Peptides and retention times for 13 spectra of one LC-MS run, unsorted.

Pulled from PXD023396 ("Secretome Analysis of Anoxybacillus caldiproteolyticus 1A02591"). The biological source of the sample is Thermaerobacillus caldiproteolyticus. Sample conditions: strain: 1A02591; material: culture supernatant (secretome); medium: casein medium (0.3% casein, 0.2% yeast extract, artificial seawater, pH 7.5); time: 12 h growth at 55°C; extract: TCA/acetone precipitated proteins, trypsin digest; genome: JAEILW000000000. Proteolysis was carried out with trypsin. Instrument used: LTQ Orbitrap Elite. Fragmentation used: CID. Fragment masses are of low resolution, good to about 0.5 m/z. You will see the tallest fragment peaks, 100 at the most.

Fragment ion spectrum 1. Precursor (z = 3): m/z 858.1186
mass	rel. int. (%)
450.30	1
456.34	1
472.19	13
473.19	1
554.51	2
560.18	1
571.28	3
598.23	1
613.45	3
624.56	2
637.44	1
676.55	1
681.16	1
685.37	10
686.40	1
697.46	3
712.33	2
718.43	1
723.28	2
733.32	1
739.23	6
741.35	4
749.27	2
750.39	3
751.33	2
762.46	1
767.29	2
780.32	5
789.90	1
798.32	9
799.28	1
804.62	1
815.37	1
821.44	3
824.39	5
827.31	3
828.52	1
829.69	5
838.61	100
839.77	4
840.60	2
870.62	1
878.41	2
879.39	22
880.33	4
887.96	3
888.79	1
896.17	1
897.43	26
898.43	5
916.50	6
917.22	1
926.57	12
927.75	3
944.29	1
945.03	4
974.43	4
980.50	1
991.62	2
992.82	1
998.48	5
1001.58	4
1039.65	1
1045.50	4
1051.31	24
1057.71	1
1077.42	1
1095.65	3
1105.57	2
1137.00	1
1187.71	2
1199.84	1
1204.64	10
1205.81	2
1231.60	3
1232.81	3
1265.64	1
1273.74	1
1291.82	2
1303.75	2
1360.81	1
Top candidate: VTVDYYGVPTPVNQLAGINVPEAR
Match confidence: 0.99
Fragment matches: 472.19 [y4+]; 473.19 [y4+ isotope]; 571.28 [y5+]; 685.37 [y6+]; 686.40 [y6+ isotope]; 741.35 [b6+]; 767.29 [b14++]; 798.32 [b7+]; 799.28 [b7+ isotope]; 838.61 [y16++]; 897.43 [b8+]; 898.43 [b8+ isotope]; 916.50 [y18++]; 926.57 [y9+]; 927.75 [y9+ isotope]; 1001.58 [b19++]; 1051.31 [b20++]; 1095.65 [b10+]
Retention time: 86.8 min

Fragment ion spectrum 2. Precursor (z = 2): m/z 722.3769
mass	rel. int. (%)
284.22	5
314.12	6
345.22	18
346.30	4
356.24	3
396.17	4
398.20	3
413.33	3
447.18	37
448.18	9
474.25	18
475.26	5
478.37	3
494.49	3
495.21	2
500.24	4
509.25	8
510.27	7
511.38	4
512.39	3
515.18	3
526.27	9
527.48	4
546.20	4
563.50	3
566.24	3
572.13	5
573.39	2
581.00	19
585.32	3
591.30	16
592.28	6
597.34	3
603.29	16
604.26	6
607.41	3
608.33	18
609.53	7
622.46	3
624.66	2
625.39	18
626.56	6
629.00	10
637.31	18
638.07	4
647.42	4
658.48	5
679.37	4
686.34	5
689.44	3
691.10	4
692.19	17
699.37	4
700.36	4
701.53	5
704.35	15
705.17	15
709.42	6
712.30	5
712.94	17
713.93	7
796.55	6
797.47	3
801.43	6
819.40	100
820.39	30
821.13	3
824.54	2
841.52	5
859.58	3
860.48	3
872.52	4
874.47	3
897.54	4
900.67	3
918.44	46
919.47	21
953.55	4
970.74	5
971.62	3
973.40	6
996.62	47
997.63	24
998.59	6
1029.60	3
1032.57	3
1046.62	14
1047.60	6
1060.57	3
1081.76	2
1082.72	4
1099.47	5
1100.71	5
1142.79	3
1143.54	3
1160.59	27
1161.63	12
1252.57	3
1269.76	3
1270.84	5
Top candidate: GLINQVTDEEGLR
Match confidence: 0.99
Fragment matches: 284.22 [b3+]; 345.22 [y3+]; 398.20 [b4+]; 474.25 [y4+]; 475.26 [y4+ isotope]; 509.25 [b5-NH3+]; 526.27 [b5+]; 581.00 [y10++]; 585.32 [y5-H2O+]; 603.29 [y5+]; 604.26 [y5+ isotope]; 607.41 [b6-H2O+]; 608.33 [b6-NH3+]; 609.53 [b6-NH3+ isotope]; 625.39 [b6+]; 626.56 [b6+ isotope]; 637.31 [y11++]; 700.36 [y6-H2O+]; 709.42 [b7-NH3+]; 801.43 [y7-H2O+]; 819.40 [y7+]; 820.39 [y7+ isotope]; 841.52 [b8+]; 918.44 [y8+]; 919.47 [y8+ isotope]; 953.55 [b9-NH3+]; 1046.62 [y9+]; 1047.60 [y9+ isotope]; 1099.47 [b10+]; 1143.54 [y10-NH3+]; 1160.59 [y10+]; 1161.63 [y10+ isotope]; 1252.57 [b12-NH3+]; 1269.76 [b12+]
Retention time: 74.9 min

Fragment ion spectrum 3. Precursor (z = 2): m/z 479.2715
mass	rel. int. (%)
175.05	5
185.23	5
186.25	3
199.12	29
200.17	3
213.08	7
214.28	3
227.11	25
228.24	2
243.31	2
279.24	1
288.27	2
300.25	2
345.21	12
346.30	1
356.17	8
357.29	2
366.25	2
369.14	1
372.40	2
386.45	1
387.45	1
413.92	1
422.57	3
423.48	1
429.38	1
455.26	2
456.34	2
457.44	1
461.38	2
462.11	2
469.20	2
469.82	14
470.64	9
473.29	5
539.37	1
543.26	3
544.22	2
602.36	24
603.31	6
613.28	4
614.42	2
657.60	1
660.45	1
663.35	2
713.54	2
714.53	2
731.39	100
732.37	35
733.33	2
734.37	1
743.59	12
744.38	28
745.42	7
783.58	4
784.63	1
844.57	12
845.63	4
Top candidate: ILEEQGIR
Match confidence: 0.99
Fragment matches: 175.05 [y1+]; 199.12 [a2+]; 227.11 [b2+]; 288.27 [y2+]; 345.21 [y3+]; 356.17 [b3+]; 357.29 [b3+ isotope]; 366.25 [y6++]; 456.34 [y4-NH3+]; 473.29 [y4+]; 602.36 [y5+]; 603.31 [y5+ isotope]; 613.28 [b5+]; 614.42 [b5+ isotope]; 731.39 [y6+]; 732.37 [y6+ isotope]; 844.57 [y7+]; 845.63 [y7+ isotope]
Retention time: 41.5 min

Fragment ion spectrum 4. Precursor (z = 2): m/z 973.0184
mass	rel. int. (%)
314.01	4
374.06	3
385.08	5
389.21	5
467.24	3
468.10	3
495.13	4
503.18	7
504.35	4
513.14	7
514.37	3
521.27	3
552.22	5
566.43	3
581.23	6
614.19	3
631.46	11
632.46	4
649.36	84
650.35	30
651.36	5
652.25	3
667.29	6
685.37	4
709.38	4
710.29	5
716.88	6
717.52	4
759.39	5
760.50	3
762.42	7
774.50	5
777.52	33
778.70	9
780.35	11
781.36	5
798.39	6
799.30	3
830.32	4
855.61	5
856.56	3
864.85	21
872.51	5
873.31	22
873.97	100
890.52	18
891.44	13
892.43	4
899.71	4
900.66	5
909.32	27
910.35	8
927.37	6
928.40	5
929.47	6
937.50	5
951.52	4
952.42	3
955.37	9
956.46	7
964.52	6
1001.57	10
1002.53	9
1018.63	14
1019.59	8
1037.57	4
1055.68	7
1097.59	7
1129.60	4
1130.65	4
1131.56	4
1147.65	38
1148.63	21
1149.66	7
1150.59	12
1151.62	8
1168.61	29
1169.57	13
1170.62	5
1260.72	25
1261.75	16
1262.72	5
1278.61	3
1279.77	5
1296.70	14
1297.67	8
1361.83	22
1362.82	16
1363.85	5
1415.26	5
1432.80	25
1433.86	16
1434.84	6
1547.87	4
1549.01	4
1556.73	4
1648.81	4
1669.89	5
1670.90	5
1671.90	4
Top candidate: AGAPTDATIEQLKPYLEK
Match confidence: 0.99
Fragment matches: 389.21 [y3+]; 552.22 [y4+]; 649.36 [y5+]; 650.35 [y5+ isotope]; 667.29 [b8-H2O+]; 685.37 [b8+]; 716.88 [y12++]; 759.39 [y6-H2O+]; 774.50 [y13++]; 777.52 [y6+]; 778.70 [y6+ isotope]; 780.35 [b9-H2O+]; 781.36 [b9-H2O+ isotope]; 798.39 [b9+]; 799.30 [b9+ isotope]; 872.51 [y7-H2O+]; 890.52 [y7+]; 909.32 [y16++ or b10-H2O+]; 927.37 [b10+]; 937.50 [y17++]; 1001.57 [y8-NH3+]; 1018.63 [y8+]; 1019.59 [y8+ isotope]; 1037.57 [b11-H2O+]; 1129.60 [y9-H2O+]; 1147.65 [y9+]; 1148.63 [y9+ isotope]; 1150.59 [b12-H2O+]; 1168.61 [b12+]; 1169.57 [b12+ isotope]; 1260.72 [y10+]; 1261.75 [y10+ isotope]; 1278.61 [b13-H2O+]; 1279.77 [b13-NH3+]; 1296.70 [b13+]; 1297.67 [b13+ isotope]; 1361.83 [y11+]; 1362.82 [y11+ isotope]; 1432.80 [y12+]; 1433.86 [y12+ isotope]; 1547.87 [y13+]; 1549.01 [y13+ isotope]; 1556.73 [b15+]; 1648.81 [y14+]; 1669.89 [b16+]; 1670.90 [b16+ isotope]
Retention time: 81.6 min

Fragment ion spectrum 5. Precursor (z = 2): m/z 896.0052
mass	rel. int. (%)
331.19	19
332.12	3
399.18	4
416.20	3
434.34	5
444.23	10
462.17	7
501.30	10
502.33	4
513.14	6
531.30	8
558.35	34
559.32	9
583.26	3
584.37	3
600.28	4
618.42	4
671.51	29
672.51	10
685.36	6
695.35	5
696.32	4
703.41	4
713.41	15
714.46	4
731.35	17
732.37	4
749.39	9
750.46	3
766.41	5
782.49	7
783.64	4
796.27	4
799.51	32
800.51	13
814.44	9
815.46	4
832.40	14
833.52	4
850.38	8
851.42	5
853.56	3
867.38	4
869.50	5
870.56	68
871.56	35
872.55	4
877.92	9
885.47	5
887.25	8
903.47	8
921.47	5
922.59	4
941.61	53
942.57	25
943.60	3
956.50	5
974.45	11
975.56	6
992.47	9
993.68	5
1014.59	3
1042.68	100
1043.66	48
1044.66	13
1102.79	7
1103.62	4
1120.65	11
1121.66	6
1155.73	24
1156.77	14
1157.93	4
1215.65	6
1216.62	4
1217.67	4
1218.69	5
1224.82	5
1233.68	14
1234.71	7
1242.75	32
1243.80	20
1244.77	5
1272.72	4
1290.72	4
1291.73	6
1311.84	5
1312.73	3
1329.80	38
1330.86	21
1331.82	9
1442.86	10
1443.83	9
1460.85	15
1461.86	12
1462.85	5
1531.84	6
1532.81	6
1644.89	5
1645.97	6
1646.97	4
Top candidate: FGGSLSSLTAAQLGGIAIK
Match confidence: 0.99
Fragment matches: 331.19 [b4-H2O+ or y3+]; 434.34 [a5+]; 444.23 [b5-H2O+]; 462.17 [b5+]; 501.30 [y5+]; 502.33 [y5+ isotope]; 531.30 [b6-H2O+]; 558.35 [y6+]; 559.32 [y6+ isotope]; 618.42 [b7-H2O+]; 671.51 [y7+]; 672.51 [y7+ isotope]; 731.35 [b8-H2O+]; 749.39 [b8+]; 750.46 [b8+ isotope]; 782.49 [y8-NH3+]; 783.64 [y8-NH3+ isotope]; 799.51 [y8+]; 800.51 [y8+ isotope]; 832.40 [b9-H2O+]; 833.52 [b9-H2O+ isotope]; 850.38 [b9+]; 851.42 [b9+ isotope]; 853.56 [y9-NH3+]; 870.56 [y9+]; 871.56 [y9+ isotope]; 903.47 [b10-H2O+]; 921.47 [b10+]; 941.61 [y10+]; 942.57 [y10+ isotope]; 974.45 [b11-H2O+]; 975.56 [b11-H2O+ isotope]; 992.47 [b11+]; 1042.68 [y11+]; 1043.66 [y11+ isotope]; 1120.65 [b12+]; 1121.66 [b12+ isotope]; 1155.73 [y12+]; 1156.77 [y12+ isotope]; 1215.65 [b13-H2O+]; 1224.82 [y13-H2O+]; 1233.68 [b13+]; 1234.71 [b13+ isotope]; 1242.75 [y13+]; 1243.80 [y13+ isotope]; 1272.72 [b14-H2O+]; 1290.72 [b14+]; 1311.84 [y14-H2O+]; 1329.80 [y14+]; 1330.86 [y14+ isotope]; 1442.86 [y15+]; 1443.83 [y15+ isotope]; 1460.85 [b16+]; 1461.86 [b16+ isotope]; 1531.84 [b17+]; 1532.81 [b17+ isotope]; 1644.89 [b18+]; 1645.97 [b18+ isotope]
Retention time: 86.9 min

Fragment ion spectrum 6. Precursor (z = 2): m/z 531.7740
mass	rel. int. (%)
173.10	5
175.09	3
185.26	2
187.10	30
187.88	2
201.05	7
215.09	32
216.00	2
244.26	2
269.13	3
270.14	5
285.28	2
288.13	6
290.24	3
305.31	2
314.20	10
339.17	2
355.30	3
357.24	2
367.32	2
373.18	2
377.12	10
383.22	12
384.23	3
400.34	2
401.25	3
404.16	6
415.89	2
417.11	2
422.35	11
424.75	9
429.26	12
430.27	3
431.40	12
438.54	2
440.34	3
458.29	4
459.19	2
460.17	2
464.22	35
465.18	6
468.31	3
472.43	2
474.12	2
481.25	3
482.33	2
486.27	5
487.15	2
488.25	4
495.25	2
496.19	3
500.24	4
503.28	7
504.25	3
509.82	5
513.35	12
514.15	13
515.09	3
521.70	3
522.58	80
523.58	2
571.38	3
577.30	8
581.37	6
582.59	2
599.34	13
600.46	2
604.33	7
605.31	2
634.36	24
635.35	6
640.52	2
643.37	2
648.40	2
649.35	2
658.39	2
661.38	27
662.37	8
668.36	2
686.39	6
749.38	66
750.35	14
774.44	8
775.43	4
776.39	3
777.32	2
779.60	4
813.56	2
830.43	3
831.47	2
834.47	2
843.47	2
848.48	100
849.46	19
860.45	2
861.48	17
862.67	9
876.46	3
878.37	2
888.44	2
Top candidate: TLVDGLSSDR
Match confidence: 0.99
Fragment matches: 175.09 [y1+]; 187.10 [a2+]; 215.09 [b2+]; 290.24 [y2+]; 314.20 [b3+]; 377.12 [y3+]; 401.25 [a4+]; 424.75 [y8++]; 429.26 [b4+]; 430.27 [b4+ isotope]; 458.29 [a5+]; 464.22 [y4+]; 465.18 [y4+ isotope]; 468.31 [b5-H2O+]; 486.27 [b5+]; 487.15 [b5+ isotope]; 522.58 [p-H2O++]; 571.38 [a6+]; 577.30 [y5+]; 581.37 [b6-H2O+]; 599.34 [b6+]; 600.46 [b6+ isotope]; 634.36 [y6+]; 635.35 [y6+ isotope]; 668.36 [b7-H2O+]; 686.39 [b7+]; 749.38 [y7+]; 750.35 [y7+ isotope]; 830.43 [y8-H2O+]; 848.48 [y8+]; 849.46 [y8+ isotope]; 888.44 [b9+]
Retention time: 52.4 min

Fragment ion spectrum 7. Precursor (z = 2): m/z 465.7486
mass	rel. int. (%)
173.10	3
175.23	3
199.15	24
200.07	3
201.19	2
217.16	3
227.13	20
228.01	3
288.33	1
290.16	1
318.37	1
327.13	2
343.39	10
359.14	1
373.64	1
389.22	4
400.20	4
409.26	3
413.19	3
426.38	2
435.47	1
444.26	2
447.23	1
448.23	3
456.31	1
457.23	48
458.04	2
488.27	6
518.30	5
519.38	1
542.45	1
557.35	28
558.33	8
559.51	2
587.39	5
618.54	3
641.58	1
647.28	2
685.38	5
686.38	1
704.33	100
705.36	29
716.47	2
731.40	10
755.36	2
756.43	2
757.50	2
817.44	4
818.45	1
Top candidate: IIGEEVDR
Match confidence: 0.99
Fragment matches: 175.23 [y1+]; 199.15 [a2+]; 227.13 [b2+]; 290.16 [y2+]; 389.22 [y3+]; 409.26 [y7++]; 413.19 [b4+]; 457.23 [p-H2O++]; 518.30 [y4+]; 519.38 [y4+ isotope]; 647.28 [y5+]; 704.33 [y6+]; 705.36 [y6+ isotope]; 756.43 [b7+]; 817.44 [y7+]; 818.45 [y7+ isotope]
Retention time: 36.3 min

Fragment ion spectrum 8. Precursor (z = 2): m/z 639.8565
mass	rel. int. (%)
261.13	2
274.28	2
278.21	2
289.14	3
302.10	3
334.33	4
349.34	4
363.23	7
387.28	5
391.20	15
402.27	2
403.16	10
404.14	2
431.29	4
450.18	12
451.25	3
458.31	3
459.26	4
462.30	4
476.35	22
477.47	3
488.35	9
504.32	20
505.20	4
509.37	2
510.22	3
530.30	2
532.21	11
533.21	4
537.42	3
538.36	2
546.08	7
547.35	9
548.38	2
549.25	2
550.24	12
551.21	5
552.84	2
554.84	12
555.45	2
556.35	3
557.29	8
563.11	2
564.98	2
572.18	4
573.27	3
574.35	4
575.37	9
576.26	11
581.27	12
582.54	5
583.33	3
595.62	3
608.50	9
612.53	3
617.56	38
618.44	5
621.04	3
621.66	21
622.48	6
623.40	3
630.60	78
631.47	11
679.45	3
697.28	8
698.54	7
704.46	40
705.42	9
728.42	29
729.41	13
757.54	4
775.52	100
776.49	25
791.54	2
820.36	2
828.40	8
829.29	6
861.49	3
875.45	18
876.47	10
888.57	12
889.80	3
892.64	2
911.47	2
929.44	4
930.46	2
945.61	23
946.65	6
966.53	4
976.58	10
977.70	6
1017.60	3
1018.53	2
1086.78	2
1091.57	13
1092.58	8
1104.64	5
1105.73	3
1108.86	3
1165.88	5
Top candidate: IGYGIASETLVR
Match confidence: 0.99
Fragment matches: 274.28 [y2+]; 334.33 [b3+]; 363.23 [a4+]; 387.28 [y3+]; 391.20 [b4+]; 476.35 [a5+]; 488.35 [y4+]; 504.32 [b5+]; 505.20 [b5+ isotope]; 547.35 [a6+]; 554.84 [y10++]; 557.29 [b6-H2O+]; 575.37 [b6+]; 617.56 [y5+]; 618.44 [y5+ isotope]; 630.60 [p-H2O++]; 704.46 [y6+]; 705.42 [y6+ isotope]; 757.54 [y7-H2O+]; 775.52 [y7+]; 776.49 [y7+ isotope]; 791.54 [b8+]; 888.57 [y8+]; 892.64 [b9+]; 945.61 [y9+]; 946.65 [y9+ isotope]; 1091.57 [y10-NH3+]; 1092.58 [y10-NH3+ isotope]; 1104.64 [b11+]; 1105.73 [b11+ isotope]
Retention time: 77.9 min

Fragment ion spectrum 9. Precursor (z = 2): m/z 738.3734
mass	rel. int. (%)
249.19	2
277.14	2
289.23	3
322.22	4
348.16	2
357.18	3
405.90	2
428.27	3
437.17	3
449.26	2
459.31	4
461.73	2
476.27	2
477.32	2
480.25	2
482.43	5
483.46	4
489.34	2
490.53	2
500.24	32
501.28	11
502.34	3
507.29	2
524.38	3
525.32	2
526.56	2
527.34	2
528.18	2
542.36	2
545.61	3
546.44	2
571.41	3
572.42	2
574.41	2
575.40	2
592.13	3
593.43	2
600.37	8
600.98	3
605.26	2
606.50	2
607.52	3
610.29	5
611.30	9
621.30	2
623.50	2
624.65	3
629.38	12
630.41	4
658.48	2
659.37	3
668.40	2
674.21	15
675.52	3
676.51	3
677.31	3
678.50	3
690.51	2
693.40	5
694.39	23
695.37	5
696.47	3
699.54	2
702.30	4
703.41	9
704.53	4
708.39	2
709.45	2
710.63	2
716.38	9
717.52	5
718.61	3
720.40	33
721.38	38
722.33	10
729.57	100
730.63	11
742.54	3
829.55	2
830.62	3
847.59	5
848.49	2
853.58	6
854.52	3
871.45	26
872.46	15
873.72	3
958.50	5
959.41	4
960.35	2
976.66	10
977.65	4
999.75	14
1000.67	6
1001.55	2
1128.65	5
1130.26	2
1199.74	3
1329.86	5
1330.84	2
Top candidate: EFAEKEIEPNAAK
Match confidence: 0.99
Fragment matches: 289.23 [y3+]; 459.31 [b4-H2O+]; 477.32 [b4+]; 482.43 [y5-H2O+]; 500.24 [y5+]; 501.28 [y5+ isotope]; 600.37 [y11++]; 605.26 [b5+]; 611.30 [y6-H2O+]; 629.38 [y6+]; 630.41 [y6+ isotope]; 674.21 [y12++]; 716.38 [b6-H2O+]; 717.52 [b6-H2O+ isotope]; 729.57 [p-H2O++]; 742.54 [y7+]; 829.55 [b7-H2O+]; 847.59 [b7+]; 848.49 [b7+ isotope]; 853.58 [y8-H2O+]; 871.45 [y8+]; 872.46 [y8+ isotope]; 958.50 [b8-H2O+]; 976.66 [b8+]; 977.65 [b8+ isotope]; 999.75 [y9+]; 1000.67 [y9+ isotope]; 1128.65 [y10+]; 1199.74 [y11+]
Retention time: 39.6 min

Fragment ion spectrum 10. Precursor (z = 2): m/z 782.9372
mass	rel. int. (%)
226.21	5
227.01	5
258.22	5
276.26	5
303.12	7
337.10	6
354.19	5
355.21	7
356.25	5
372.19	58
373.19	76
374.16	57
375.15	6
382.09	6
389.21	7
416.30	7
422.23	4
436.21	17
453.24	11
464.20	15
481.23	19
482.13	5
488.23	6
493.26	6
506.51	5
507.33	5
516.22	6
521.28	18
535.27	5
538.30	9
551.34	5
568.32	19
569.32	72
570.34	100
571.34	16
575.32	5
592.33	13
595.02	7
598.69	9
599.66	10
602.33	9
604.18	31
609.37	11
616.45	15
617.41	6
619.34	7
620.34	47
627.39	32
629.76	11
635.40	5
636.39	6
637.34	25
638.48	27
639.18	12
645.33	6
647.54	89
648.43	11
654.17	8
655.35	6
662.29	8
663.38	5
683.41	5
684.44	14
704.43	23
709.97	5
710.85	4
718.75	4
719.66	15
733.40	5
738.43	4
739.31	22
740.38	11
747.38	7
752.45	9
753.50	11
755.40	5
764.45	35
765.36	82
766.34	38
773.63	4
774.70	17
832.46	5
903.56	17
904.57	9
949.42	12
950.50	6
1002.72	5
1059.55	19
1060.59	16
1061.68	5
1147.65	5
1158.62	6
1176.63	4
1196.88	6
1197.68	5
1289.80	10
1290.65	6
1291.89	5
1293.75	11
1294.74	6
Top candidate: SALPHGVATDKVIEK
Match confidence: 0.99
Fragment matches: 258.22 [y2-H2O+]; 276.26 [y2+]; 372.19 [y3-NH3+]; 389.21 [y3+]; 535.27 [a6+]; 616.45 [y5+]; 617.41 [y5+ isotope]; 647.54 [y12++]; 662.29 [b7+]; 663.38 [b7+ isotope]; 733.40 [b8+]; 832.46 [y7+]; 903.56 [y8+]; 904.57 [y8+ isotope]; 949.42 [b10+]; 950.50 [b10+ isotope]; 1002.72 [y9+]; 1059.55 [y10+ or b11-H2O+]; 1158.62 [b12-H2O+]; 1176.63 [b12+]; 1289.80 [b13+]; 1290.65 [b13+ isotope]; 1293.75 [y12+]; 1294.74 [y12+ isotope]
Retention time: 41.3 min

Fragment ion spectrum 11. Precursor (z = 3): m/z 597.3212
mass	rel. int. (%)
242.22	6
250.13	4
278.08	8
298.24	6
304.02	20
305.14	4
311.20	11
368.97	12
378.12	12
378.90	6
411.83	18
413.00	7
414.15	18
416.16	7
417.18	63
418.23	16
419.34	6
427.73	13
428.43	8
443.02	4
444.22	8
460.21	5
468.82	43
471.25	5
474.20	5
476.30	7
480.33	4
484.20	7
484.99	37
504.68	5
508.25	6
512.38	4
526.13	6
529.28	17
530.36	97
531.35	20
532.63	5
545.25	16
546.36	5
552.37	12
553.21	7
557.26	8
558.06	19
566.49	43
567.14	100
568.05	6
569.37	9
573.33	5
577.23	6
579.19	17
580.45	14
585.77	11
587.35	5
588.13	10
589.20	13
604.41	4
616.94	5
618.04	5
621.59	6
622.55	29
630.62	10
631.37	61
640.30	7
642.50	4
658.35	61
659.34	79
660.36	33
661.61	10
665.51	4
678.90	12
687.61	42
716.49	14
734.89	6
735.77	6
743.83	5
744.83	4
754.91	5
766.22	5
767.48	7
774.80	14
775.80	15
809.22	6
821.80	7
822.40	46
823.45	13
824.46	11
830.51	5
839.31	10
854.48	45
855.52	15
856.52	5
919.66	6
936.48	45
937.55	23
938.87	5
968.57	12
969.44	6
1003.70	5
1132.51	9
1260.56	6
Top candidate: IKWTEPVNYELLER
Match confidence: 0.99
Fragment matches: 242.22 [b2+]; 304.02 [y2+]; 378.12 [b6++]; 411.83 [y6++]; 417.18 [y3+]; 418.23 [y3+ isotope]; 427.73 [b7++]; 468.82 [y7++]; 484.99 [b8++]; 529.28 [b4+]; 530.36 [y4+]; 531.35 [y4+ isotope]; 557.26 [b9-H2O++]; 566.49 [b9++]; 567.14 [y9++]; 631.37 [y10++]; 640.30 [b5-H2O+]; 658.35 [b5+]; 659.34 [y5+]; 660.36 [y5+ isotope]; 687.61 [b11++]; 743.83 [b12++]; 774.80 [y12++]; 822.40 [y6+]; 823.45 [y6+ isotope]; 839.31 [y13++]; 854.48 [b7+]; 855.52 [b7+ isotope]; 936.48 [y7+]; 937.55 [y7+ isotope]; 968.57 [b8+]; 969.44 [b8+ isotope]; 1132.51 [y9+]; 1260.56 [b10+]
Retention time: 83.3 min

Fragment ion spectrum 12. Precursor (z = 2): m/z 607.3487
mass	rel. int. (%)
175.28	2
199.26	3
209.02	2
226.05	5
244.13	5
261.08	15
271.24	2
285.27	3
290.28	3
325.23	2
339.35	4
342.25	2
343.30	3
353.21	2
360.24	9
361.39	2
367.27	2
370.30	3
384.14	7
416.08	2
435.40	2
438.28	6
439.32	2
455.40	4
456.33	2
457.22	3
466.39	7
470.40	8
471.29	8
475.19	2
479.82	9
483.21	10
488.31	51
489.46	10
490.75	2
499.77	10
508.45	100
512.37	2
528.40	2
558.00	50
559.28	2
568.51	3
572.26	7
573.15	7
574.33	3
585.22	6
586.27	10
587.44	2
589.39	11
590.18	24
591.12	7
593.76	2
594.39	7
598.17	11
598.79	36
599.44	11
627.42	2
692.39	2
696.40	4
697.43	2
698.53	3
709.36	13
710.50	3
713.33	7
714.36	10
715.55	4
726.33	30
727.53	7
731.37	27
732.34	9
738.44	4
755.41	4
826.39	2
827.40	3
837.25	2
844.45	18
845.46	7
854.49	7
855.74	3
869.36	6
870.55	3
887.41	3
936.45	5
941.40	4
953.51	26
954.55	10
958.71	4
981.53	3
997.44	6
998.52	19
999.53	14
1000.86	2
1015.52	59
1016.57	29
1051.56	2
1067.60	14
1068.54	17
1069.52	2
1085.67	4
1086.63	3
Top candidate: VVGNLQDKVNK
Match confidence: 0.99
Fragment matches: 244.13 [y2-NH3+]; 261.08 [y2+]; 353.21 [b4-NH3+]; 360.24 [y3+]; 361.39 [y3+ isotope]; 370.30 [b4+]; 479.82 [y8++]; 483.21 [b5+]; 488.31 [y4+]; 489.46 [y4+ isotope]; 508.45 [y9++]; 558.00 [y10++]; 586.27 [y5-NH3+]; 587.44 [y5-NH3+ isotope]; 594.39 [b6-NH3+]; 598.79 [p-H2O++]; 709.36 [b7-NH3+]; 710.50 [b7-NH3+ isotope]; 713.33 [y6-H2O+]; 714.36 [y6-NH3+]; 715.55 [y6-NH3+ isotope]; 726.33 [b7+]; 727.53 [b7+ isotope]; 731.37 [y6+]; 732.34 [y6+ isotope]; 827.40 [y7-NH3+]; 844.45 [y7+]; 845.46 [y7+ isotope]; 854.49 [b8+]; 936.45 [b9-NH3+]; 953.51 [b9+]; 954.55 [b9+ isotope]; 998.52 [y9-NH3+]; 999.53 [y9-NH3+ isotope]; 1015.52 [y9+]; 1016.57 [y9+ isotope]; 1067.60 [b10+]
Retention time: 28.7 min

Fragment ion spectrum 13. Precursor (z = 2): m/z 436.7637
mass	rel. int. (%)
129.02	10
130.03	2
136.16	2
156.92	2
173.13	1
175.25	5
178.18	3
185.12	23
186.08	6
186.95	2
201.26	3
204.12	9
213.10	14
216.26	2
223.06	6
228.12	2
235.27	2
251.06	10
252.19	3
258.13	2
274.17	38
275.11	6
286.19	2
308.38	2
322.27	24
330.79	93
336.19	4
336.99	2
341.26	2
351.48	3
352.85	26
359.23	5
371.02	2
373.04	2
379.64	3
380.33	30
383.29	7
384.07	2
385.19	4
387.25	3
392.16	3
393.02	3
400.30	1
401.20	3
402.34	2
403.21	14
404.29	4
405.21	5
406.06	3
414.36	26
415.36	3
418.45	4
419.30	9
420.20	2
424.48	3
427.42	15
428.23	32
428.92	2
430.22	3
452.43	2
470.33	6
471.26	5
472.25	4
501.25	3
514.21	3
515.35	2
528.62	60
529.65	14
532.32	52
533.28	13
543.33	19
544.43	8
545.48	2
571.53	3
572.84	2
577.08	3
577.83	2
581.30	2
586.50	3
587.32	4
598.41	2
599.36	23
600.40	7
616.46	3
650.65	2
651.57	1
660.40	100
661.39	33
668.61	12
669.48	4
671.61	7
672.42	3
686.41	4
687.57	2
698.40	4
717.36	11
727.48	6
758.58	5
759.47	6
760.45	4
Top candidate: LVKEEVR
Match confidence: 0.99
Fragment matches: 175.25 [y1+]; 185.12 [a2+]; 213.10 [b2+]; 274.17 [y2+]; 330.79 [y5++]; 341.26 [b3+]; 380.33 [y6++]; 385.19 [y3-H2O+]; 403.21 [y3+]; 404.29 [y3+ isotope]; 428.23 [p-H2O++]; 470.33 [b4+]; 532.32 [y4+]; 533.28 [y4+ isotope]; 581.30 [b5-H2O+]; 599.36 [b5+]; 600.40 [b5+ isotope]; 660.40 [y5+]; 661.39 [y5+ isotope]; 698.40 [b6+]; 759.47 [y6+]
Retention time: 20.1 min